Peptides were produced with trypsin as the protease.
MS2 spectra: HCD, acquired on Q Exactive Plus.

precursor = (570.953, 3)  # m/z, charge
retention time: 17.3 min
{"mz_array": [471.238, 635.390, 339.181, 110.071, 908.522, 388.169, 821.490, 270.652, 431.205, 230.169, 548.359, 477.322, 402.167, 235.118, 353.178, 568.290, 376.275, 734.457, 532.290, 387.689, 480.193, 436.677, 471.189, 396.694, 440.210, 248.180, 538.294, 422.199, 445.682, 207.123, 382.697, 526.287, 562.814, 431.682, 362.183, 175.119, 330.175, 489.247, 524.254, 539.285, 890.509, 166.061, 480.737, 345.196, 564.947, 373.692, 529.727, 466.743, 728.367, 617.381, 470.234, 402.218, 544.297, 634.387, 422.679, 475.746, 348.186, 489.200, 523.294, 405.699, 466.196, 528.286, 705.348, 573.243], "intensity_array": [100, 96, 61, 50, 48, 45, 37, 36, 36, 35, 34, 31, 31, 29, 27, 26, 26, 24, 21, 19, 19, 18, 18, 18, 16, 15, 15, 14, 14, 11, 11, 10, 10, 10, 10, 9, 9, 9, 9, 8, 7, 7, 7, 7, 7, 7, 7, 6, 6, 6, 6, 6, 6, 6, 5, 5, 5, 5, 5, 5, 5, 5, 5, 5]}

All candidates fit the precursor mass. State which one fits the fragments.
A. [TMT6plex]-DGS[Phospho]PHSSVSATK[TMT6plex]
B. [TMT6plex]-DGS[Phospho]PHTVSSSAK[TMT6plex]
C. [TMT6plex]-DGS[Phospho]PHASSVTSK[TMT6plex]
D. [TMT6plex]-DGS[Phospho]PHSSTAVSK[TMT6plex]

Candidate A.

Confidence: 0.99
Annotated peaks: 110.071 = immonium H, 207.123 = int. PH-CO, 230.169 = intact tag, 235.118 = int. PH, 345.196 = b1, 353.178 = b5-H3PO4++, 376.275 = y1, 396.694 = b6-H3PO4++, 402.167 = b5++, 402.218 = b2, 436.677 = b6-H2O++, 440.210 = b7-H3PO4++, 445.682 = b6++, 471.238 = b3-H3PO4, 477.322 = y2, 480.193 = b7-H2O++, 489.200 = b7++, 523.294 = y8++, 529.727 = b8-H2O++, 538.294 = precursor-H3PO4+++, 548.359 = y3, 562.814 = y9-H2O++, 564.947 = precursor-H2O+++, 568.290 = b4-H3PO4, 573.243 = b9-H2O++, 617.381 = y4-H2O, 635.390 = y4, 705.348 = b5-H3PO4, 734.457 = y5, 821.490 = y6, 890.509 = y7-H2O, 908.522 = y7